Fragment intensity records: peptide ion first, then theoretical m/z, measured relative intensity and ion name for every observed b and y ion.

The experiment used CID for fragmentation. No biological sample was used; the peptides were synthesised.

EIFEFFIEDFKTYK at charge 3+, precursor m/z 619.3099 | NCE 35
243.1339=1 <b_2>
270.1630=1 <y_4^2>
310.1761=1 <y_2>
343.6972=1 <y_5^2>
390.2024=1 <b_3>
401.2107=2 <y_6^2>
411.2238=1 <y_3>
465.7320=7 <y_7^2>
519.2449=1 <b_4>
522.2740=14 <y_8^2>
595.8082=45 <y_9^2>
666.3134=1 <b_5>
669.3425=100 <y_10^2>
686.3872=1 <y_5>
723.3530=1 <b_11^2>
733.8638=56 <y_11^2>
807.3979=47 <y_12^2>
813.3818=1 <b_6>
863.9400=1 <y_13^2>
926.4658=1 <b_7>
930.4567=1 <y_7>
1170.5354=1 <b_9>
1445.6987=1 <b_11>

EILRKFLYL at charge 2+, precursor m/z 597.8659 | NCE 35
243.1339=8 <b_2>
295.1652=61 <y_2>
320.7107=1 <b_5^2>
356.2180=1 <b_3>
394.2449=2 <b_6^2>
408.2493=4 <y_3>
420.2605=2 <y_6^2>
450.7869=5 <b_7^2>
476.8026=21 <y_7^2>
512.3191=13 <b_4>
532.3186=51 <b_8^2>
533.3446=43 <y_8^2>
555.3177=3 <y_4>
640.4141=25 <b_5>
683.4127=9 <y_5>
787.4825=31 <b_6>
839.5138=7 <y_6>
900.5665=100 <b_7>
952.5978=17 <y_7>
1063.6299=5 <b_8>
1065.6819=1 <y_8>

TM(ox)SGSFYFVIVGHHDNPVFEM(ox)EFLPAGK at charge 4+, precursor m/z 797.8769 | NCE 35
243.1577=1 <y_5^2>
249.0903=6 <b_2>
275.1714=4 <y_3>
336.1224=1 <b_3>
372.2242=54 <y_4>
381.2133=1 <y_7^2>
454.7310=4 <y_8^2>
480.1759=1 <b_5>
485.3082=17 <y_5>
519.2523=3 <y_9^2>
527.2502=1 <b_14^3>
565.5926=3 <b_15^3>
582.9434=2 <y_15^3>
592.7864=28 <y_10^2>
603.6069=26 <b_16^3>
627.2443=12 <b_6>
632.3766=27 <y_6>
642.3207=3 <y_11^2>
668.9806=100 <b_18^3>
680.6597=3 <y_18^3>
690.8470=21 <y_12^2>
718.3543=41 <y_19^3>
721.8423=4 <b_13^2>
747.8685=4 <y_13^2>
751.3771=6 <y_20^3>
761.4192=63 <y_7>
790.3076=3 <b_7>
790.3718=3 <b_14^2>
810.0294=8 <b_21^3>
847.8852=14 <b_15^2>
854.7544=5 <y_22^3>
873.9114=3 <y_15^2>
904.9067=41 <b_16^2>
908.4546=21 <y_8>
932.7878=5 <y_24^3>
937.3760=4 <b_8>
942.4409=5 <y_16^2>
951.7950=3 <y_25^3>
953.4330=4 <b_17^2>
970.9516=9 <y_17^2>
972.1120=15 <b_25^3>
995.7911=8 <b_26^3>
1002.9673=59 <b_18^2>
1020.4858=11 <y_18^2>
1036.4445=4 <b_9>
1037.4972=22 <y_9>
1076.5015=32 <b_19^2>
1077.0278=32 <y_19^2>
1141.0228=14 <b_20^2>
1149.5286=4 <b_10>
1184.5657=73 <y_10>
1248.5969=2 <b_11>
1283.6340=1 <y_11>
1305.6184=1 <b_12>
1352.5959=6 <b_23^2>
1427.1888=1 <y_25^2>
1442.6772=1 <b_13>
1457.6644=1 <b_25^2>
1521.6937=1 <b_27^2>
1609.7567=1 <y_14>

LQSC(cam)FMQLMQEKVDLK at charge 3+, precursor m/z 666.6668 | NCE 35
242.1499=6 <b_2>
260.1969=6 <y_2>
301.6972=1 <y_5^2>
329.1819=1 <b_3>
366.2185=1 <y_6^2>
375.2238=1 <y_3>
430.2478=1 <y_7^2>
474.2922=1 <y_4>
489.2126=2 <b_4>
552.3101=2 <y_9^2>
602.3872=3 <y_5>
616.3394=2 <y_10^2>
636.2810=3 <b_5>
681.8596=2 <y_11^2>
731.4298=5 <y_6>
755.3939=4 <y_12^2>
767.3215=1 <b_6>
812.3882=2 <b_13^2>
835.4092=9 <y_13^2>
859.4883=2 <y_7>
869.9017=19 <b_14^2>
878.9252=100 <y_14^2>
895.3801=1 <b_7>
926.4437=1 <b_15^2>
942.9545=3 <y_15^2>
990.5289=1 <y_8>
1008.4641=1 <b_8>
1103.6129=1 <y_9>
1139.5046=1 <b_9>
1231.6715=1 <y_10>
1267.5632=1 <b_10>
1362.7119=1 <y_11>
1396.6058=1 <b_11>
1509.7804=1 <y_12>

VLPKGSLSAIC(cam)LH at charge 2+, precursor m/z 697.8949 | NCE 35
213.1598=1 <b_2>
269.1608=1 <y_2>
310.2125=1 <b_3>
348.2262=1 <b_7^2>
407.2180=1 <y_7^2>
427.2607=1 <b_9^2>
429.1915=4 <y_3>
438.3075=1 <b_4>
479.2448=1 <y_9^2>
495.3289=1 <b_5>
542.2755=3 <y_4>
543.2922=2 <y_10^2>
582.3610=5 <b_6>
591.8186=100 <y_11^2>
613.3126=3 <y_5>
620.3601=1 <b_12^2>
648.3607=4 <y_12^2>
700.3447=1 <y_6>
782.4771=1 <b_8>
813.4287=2 <y_7>
853.5142=1 <b_9>
900.4608=2 <y_8>
957.4822=13 <y_9>
966.5983=3 <b_10>
1085.5771=1 <y_10>
1126.6289=1 <b_11>
1182.6300=6 <y_11>
1239.7130=6 <b_12>

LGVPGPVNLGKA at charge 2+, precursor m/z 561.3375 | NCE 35
171.1128=2 <b_2>
218.1499=1 <y_2>
270.1812=22 <b_3>
275.1714=4 <y_3>
367.2340=2 <b_4>
378.2242=1 <y_8^2>
426.7505=77 <y_9^2>
476.2847=32 <y_10^2>
502.2984=6 <y_5>
504.7955=2 <y_11^2>
516.8137=1 <b_11^2>
521.3082=1 <b_6>
601.3668=1 <y_6>
620.3766=4 <b_7>
698.4196=8 <y_7>
734.4196=2 <b_8>
755.4410=9 <y_8>
847.5036=5 <b_9>
852.4938=100 <y_9>
904.5251=2 <b_10>
951.5622=1 <y_10>
1008.5837=1 <y_11>
1032.6200=1 <b_11>

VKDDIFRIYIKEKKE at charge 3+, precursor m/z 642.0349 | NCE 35
228.1707=2 <b_2>
267.1501=1 <y_4^2>
276.1554=5 <y_2>
286.1579=2 <b_5^2>
331.1976=1 <y_5^2>
343.1976=2 <b_3>
404.2504=4 <y_3>
437.7427=1 <b_7^2>
458.2245=2 <b_4>
469.2713=1 <y_7^2>
494.2847=2 <b_8^2>
525.8134=1 <y_8^2>
533.2930=4 <y_4>
571.3086=2 <b_5>
575.8164=4 <b_9^2>
603.8639=7 <y_9^2>
632.3585=2 <b_10^2>
661.3879=4 <y_5>
677.3981=6 <y_10^2>
696.4059=4 <b_11^2>
718.3770=3 <b_6>
733.9401=13 <y_11^2>
760.9272=6 <b_12^2>
774.4720=4 <y_6>
791.4536=17 <y_12^2>
824.9747=12 <b_13^2>
848.9670=100 <y_13^2>
874.4781=1 <b_7>
889.0222=7 <b_14^2>
913.0145=9 <y_14^2>
937.5353=1 <y_7>
987.5622=1 <b_8>
1050.6194=1 <y_8>
1150.6255=1 <b_9>
1206.7205=1 <y_9>
1263.7096=1 <b_10>
1353.7889=1 <y_10>
1391.8046=1 <b_11>
1466.8729=1 <y_11>
1520.8472=1 <b_12>
1648.9421=1 <b_13>

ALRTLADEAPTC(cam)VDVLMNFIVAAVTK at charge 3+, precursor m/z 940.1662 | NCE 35
341.2296=6 <b_3>
347.2289=16 <y_3>
371.2163=4 <b_7^2>
418.2660=21 <y_4>
442.2773=3 <b_4>
471.2562=2 <b_9^2>
489.3031=27 <y_5>
547.3074=4 <y_10^2>
555.3613=10 <b_5>
570.3064=3 <b_11^2>
588.3715=34 <y_6>
626.3984=8 <b_6>
650.3217=10 <b_12^2>
653.3836=8 <y_12^2>
699.8559=8 <b_13^2>
701.4556=36 <y_7>
741.4254=65 <b_7>
757.3694=14 <b_14^2>
760.4313=6 <y_14^2>
806.9036=69 <b_15^2>
840.4466=15 <y_15^2>
848.5240=40 <y_8>
863.4456=100 <b_16^2>
870.4680=26 <b_8>
928.9659=28 <b_17^2>
962.5670=71 <y_9>
975.0154=15 <y_18^2>
985.9874=12 <b_18^2>
1038.5579=3 <b_10>
1059.5216=35 <b_19^2>
1093.6074=91 <y_10>
1097.0502=7 <y_20^2>
1116.0636=43 <b_20^2>
1132.5687=9 <y_21^2>
1139.6055=4 <b_11>
1165.5978=35 <b_21^2>
1201.1163=50 <b_22^2>
1206.6915=55 <y_11>
1236.6349=44 <b_23^2>
1239.6345=7 <y_23^2>
1286.1691=46 <b_24^2>
1299.6361=4 <b_12>
1305.7599=12 <y_12>
1317.6852=8 <y_24^2>
1336.6930=18 <b_25^2>
1398.7046=6 <b_13>
1420.7869=14 <y_13>
1513.7316=4 <b_14>
1519.8552=2 <y_14>
1612.7999=2 <b_15>
1679.8859=1 <y_15>
1725.8840=1 <b_16>
1780.9336=1 <y_16>
1856.9244=1 <b_17>
1877.9863=1 <y_17>
1970.9674=1 <b_18>

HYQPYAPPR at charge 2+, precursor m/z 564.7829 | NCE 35
175.1190=1 <y_1>
272.1717=1 <y_2>
301.1295=49 <b_2>
302.1661=5 <y_5^2>
345.1557=1 <b_5^2>
350.6925=4 <y_6^2>
369.2245=14 <y_3>
380.6743=1 <b_6^2>
414.7218=1 <y_7^2>
429.1881=16 <b_3>
429.2007=16 <b_7^2>
440.2616=3 <y_4>
477.7271=1 <b_8^2>
496.2534=1 <y_8^2>
526.2408=1 <b_4>
603.3250=2 <y_5>
689.3042=1 <b_5>
700.3777=100 <y_6>
760.3413=12 <b_6>
828.4363=76 <y_7>
857.3940=1 <b_7>
954.4468=1 <b_8>
991.4996=18 <y_8>

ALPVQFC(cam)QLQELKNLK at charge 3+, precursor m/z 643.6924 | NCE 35
185.1284=1 <b_2>
282.1812=1 <b_3>
374.2398=1 <y_3>
381.2496=1 <b_4>
436.7636=1 <y_7^2>
493.3057=1 <y_8^2>
509.3082=1 <b_5>
557.3350=1 <y_9^2>
615.4188=1 <y_5>
637.3503=1 <y_10^2>
656.3766=1 <b_6>
710.8845=2 <y_11^2>
774.9138=6 <y_12^2>
778.4187=1 <b_13^2>
824.4480=3 <y_13^2>
835.4402=1 <b_14^2>
872.9744=100 <y_14^2>
985.6041=1 <y_8>
1057.5499=1 <b_9>
1185.6085=1 <b_10>

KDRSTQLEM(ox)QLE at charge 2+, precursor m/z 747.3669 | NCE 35
244.1292=3 <b_2>
261.1445=3 <y_2>
389.2031=11 <y_3>
400.2303=5 <b_3>
415.2299=2 <b_7^2>
479.7513=2 <b_8^2>
487.2623=3 <b_4>
536.2385=14 <y_4>
553.2690=8 <b_9^2>
588.3100=4 <b_5>
617.2982=45 <b_10^2>
625.8059=1 <y_10^2>
665.2811=34 <y_5>
673.8403=100 <b_11^2>
683.3194=4 <y_11^2>
716.3686=28 <b_6>
778.3651=4 <y_6>
829.4526=35 <b_7>
906.4237=3 <y_7>
958.4952=52 <b_8>
1007.4714=2 <y_8>
1094.5034=1 <y_9>
1105.5306=17 <b_9>
1233.5892=4 <b_10>
1250.6045=12 <y_10>
1346.6732=1 <b_11>
1365.6315=10 <y_11>